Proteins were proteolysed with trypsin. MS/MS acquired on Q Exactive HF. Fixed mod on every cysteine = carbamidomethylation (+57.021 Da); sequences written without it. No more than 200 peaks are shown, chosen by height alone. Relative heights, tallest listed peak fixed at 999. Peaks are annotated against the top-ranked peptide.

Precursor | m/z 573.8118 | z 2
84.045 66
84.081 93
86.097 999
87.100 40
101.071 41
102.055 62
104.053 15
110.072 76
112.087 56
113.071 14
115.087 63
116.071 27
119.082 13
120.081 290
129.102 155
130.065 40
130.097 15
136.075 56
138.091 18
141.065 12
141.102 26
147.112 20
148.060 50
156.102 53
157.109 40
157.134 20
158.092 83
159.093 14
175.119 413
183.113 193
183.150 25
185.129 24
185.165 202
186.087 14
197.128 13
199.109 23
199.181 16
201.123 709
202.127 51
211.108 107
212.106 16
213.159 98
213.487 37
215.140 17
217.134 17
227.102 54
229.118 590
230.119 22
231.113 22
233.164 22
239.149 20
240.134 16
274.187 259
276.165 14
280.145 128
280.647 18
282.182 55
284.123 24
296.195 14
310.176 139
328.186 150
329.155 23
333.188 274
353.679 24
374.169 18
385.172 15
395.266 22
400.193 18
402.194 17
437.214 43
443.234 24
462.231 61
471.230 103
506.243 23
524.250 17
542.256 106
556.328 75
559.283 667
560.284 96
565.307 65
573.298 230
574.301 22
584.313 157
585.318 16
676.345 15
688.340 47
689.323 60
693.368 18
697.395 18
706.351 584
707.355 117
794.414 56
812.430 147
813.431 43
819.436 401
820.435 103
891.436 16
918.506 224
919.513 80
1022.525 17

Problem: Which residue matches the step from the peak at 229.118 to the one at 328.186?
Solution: The interval measures 99.068 and matches valine (V), residue mass 99.068.

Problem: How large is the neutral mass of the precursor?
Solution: It is 1145.609 Da, since (m/z − 1.00728) × 2 gives that value.

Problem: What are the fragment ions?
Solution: y1 175.119 | y2 276.165 | y3 333.188 | y4 462.231 | y5 559.283 | y5++ 280.145 | y6 706.351 | y6++ 353.679 | y7 819.436 | y8 918.506 | b2 229.118 | b3 328.186 | y1-H2O 157.109 | y1-NH3 158.092 | y5-NH3 542.256 | y6-H2O 688.340 | y6-NH3 689.323 | b2-H2O 211.108 | b3-H2O 310.176 | a1 102.055 | a2 201.123 | internal VI-CO 185.165 | internal PE-CO 199.109 | internal VI 213.159 | internal PE 227.102 | internal PEG 284.123 | internal FPE 374.169 | internal PEGT 385.172 | imm(E-H2O) 84.045 | imm(L/I) 86.097 | imm(R-NH3) 112.087 | imm(F) 120.081 | imm(L/I) isotope 87.100 | a2 isotope 202.127 | b2 isotope 230.119 | y5++ isotope 280.647 | y5 isotope 560.284 | y6 isotope 707.355 | y7 isotope 820.435 | y8 isotope 919.513

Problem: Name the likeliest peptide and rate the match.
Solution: EVVIFPEGTR [confident, 99%]